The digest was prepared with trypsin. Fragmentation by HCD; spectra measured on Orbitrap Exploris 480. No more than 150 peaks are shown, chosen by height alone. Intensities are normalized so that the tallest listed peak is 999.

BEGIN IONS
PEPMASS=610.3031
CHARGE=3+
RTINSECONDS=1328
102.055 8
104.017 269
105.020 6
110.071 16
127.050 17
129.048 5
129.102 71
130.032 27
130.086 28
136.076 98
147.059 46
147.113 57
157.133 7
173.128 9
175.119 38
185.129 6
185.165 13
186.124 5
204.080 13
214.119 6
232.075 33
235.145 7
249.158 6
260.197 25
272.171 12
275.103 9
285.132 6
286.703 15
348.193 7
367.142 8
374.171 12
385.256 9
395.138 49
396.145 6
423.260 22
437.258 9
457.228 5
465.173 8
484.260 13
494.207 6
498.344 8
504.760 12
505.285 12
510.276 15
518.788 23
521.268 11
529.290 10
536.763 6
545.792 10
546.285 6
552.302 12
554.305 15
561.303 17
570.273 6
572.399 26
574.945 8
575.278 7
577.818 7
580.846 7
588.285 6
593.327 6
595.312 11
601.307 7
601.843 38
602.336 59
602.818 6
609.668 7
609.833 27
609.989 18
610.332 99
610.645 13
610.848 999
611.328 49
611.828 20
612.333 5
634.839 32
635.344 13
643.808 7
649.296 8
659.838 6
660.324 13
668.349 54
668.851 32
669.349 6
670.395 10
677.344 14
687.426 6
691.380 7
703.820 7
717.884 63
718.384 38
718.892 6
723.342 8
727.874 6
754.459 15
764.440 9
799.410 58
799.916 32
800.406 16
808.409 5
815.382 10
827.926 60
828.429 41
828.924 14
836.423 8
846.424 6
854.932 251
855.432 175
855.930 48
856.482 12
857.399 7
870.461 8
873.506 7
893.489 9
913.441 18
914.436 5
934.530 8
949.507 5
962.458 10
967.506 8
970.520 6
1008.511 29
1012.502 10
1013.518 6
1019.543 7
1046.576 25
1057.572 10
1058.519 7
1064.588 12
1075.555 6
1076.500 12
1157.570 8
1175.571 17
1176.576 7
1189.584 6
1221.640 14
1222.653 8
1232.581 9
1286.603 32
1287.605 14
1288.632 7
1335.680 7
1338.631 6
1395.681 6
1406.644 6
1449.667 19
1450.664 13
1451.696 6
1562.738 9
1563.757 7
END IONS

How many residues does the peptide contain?
Its length is 15 residues.

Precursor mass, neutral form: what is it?
(m/z − 1.00728) × 3 = 1827.887 Da.

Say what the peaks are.
147.113 is y1 +K, 260.197 is y2 +I, 423.260 is y3 +Y, 552.302 is y4 +E, 505.285 is y8^2, 1221.640 is y10 +PD, 1335.680 is y11 +N, 668.349 is y11^2, 717.884 is y12^2 +V, 799.410 is y13^2 +Y, 827.926 is y14^2 +G, 232.075 is b2 +C[+71.0371]G, 395.138 is b3 +Y, 494.207 is b4 +V, 1406.644 is b12, 703.820 is b12^2, 129.102 is y1-H2O, 130.086 is y1-NH3, 602.818 is y10-NH3^2, 659.838 is y11-NH3^2, 147.059 is a1, 204.080 is a2, 367.142 is a3, 102.055 is imm E, 136.076 is imm Y, 396.145 is b3 13C, 668.851 is y11^2 13C, 669.349 is y11^2 13C2, 718.384 is y12^2 13C, 718.892 is y12^2 13C2, 799.916 is y13^2 13C, 828.429 is y14^2 13C, 828.924 is y14^2 13C2, 1222.653 is y10 13C

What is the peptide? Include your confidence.
C[+71.0371]GYVNPDRTTVEYIK (confidence 0.90)